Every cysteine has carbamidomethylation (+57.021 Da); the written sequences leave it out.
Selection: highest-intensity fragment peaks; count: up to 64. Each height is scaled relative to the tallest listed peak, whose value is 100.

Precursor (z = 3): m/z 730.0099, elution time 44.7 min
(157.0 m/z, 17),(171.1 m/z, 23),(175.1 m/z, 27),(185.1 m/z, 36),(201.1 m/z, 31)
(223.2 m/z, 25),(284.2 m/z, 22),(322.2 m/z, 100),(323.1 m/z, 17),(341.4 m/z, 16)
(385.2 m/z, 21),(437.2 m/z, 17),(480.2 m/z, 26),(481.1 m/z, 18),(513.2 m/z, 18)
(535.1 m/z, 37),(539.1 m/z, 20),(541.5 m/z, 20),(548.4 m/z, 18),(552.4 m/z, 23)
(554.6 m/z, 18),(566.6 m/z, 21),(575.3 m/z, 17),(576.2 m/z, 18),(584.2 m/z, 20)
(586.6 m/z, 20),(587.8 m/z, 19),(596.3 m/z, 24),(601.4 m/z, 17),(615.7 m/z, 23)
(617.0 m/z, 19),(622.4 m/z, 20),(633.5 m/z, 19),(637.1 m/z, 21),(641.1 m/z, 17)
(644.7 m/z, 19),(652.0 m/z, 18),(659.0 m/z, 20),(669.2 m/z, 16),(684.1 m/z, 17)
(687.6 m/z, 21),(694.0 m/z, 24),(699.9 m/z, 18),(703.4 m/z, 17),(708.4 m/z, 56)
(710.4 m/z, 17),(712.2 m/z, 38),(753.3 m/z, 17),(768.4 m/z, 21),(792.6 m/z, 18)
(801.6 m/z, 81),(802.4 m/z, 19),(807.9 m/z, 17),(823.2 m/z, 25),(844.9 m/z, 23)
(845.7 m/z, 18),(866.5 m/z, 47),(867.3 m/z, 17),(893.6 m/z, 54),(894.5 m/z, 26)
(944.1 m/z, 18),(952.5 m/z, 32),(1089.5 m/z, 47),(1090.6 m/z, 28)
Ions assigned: 175.1: y1 +R; 322.2: y2 +F; 437.2: y3 +D; 552.4: y4 +D; 708.4: y6 +GV; 952.5: y8 +ED; 1089.5: y9 +H; 753.3: y13++; 801.6: y14++ +P; 844.9: y15++ +S; 893.6: y16++ +P; 596.3: y16+++; 944.1: y17++ +T; 201.1: b2 +LS; 157.0: y1-H2O; 284.2: b3-H2O; 385.2: b4-H2O; 541.5: b11-H2O++; 1090.6: y9 isotope
Putative IDs:
1. LSTTPSPTNSLHEDGVDDFR - 99%
Mods: none; Formula: C92H142N26O36; Calculated monoisotopic mass: 2187.0080 Da; Error: -0.1 ppm; Protein match: TOX high mobility group box family member 4 (Tox4, Q8BU11); Organism: Mus musculus; Measured neutral mass: 2187.008 Da; Order taken from the database: L1-S2, T8-L11, E13-D14, G15-V16

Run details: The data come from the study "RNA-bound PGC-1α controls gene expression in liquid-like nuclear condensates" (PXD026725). Material from Mus musculus was analysed. The proteins underwent trypsin digestion. Fragment masses are of low resolution, good to about 0.5 m/z.